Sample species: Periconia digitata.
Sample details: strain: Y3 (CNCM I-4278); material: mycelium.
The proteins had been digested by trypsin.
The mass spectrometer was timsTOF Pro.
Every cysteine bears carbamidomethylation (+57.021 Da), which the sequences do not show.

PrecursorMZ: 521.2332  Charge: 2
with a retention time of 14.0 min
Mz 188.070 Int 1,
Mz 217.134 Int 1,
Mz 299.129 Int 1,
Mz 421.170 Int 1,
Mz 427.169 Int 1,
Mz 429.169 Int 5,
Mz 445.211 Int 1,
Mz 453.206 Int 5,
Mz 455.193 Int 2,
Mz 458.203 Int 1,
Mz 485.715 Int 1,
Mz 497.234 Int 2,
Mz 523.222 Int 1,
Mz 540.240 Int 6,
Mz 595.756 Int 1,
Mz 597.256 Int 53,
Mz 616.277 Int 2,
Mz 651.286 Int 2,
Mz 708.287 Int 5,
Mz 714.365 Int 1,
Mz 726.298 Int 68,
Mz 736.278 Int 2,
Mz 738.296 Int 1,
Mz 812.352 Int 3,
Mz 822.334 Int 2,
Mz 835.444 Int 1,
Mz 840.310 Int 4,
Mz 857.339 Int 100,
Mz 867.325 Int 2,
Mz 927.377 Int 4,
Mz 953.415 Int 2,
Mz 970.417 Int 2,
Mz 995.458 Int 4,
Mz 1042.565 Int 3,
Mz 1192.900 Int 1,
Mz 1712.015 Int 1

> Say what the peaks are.
299.129: y5²⁺, 429.169: y7²⁺, 445.211: b4, 453.206: y3, 485.715: y8²⁺, 523.222: y4-NH3, 540.240: y4, 597.256: y5, 708.287: y6-H2O, 726.298: y6, 840.310: y7-NH3, 857.339: y7, 953.415: y8-NH3, 970.417: y8

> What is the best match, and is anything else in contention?
ALMEGSYDR
Chance of being right: 99%